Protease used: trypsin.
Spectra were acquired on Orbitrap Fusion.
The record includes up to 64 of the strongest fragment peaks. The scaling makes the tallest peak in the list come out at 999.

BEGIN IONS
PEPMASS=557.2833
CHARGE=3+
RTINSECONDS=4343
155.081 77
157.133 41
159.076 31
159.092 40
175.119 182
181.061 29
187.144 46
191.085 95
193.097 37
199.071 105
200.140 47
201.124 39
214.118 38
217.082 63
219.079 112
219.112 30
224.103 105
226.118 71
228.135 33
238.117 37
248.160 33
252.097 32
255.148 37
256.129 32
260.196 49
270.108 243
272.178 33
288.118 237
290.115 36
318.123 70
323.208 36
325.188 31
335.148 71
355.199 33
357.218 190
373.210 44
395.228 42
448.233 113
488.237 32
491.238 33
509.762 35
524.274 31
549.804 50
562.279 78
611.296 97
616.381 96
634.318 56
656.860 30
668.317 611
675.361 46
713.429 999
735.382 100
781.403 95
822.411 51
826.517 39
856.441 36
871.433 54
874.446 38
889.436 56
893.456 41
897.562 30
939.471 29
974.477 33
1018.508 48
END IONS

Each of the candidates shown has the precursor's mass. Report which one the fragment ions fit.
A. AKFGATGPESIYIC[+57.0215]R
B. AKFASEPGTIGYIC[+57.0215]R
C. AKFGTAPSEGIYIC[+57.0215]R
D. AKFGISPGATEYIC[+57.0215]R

Answer: B
Matched ions (b and y): 5 for A, 10 for B, 7 for C and 5 for D.

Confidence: firm, 99%
Peak identities: 175.119 y1; 200.140 b2; 238.117 internal PGT-H2O; 256.129 internal PGT; 318.123 y2-NH3; 335.148 y2; 448.233 y3; 509.762 y9-H2O^2; 611.296 y4; 634.318 b6; 668.317 y5; 781.403 y6; 871.433 b9-H2O; 889.436 b9; 939.471 y8; 1018.508 y9-H2O
Probable second peptide in the scan: ESALPGAVLTR (2+, m/z 557.32): 217.082 b2; 288.118 b3; 616.381 y6; 713.429 y7; 826.517 y8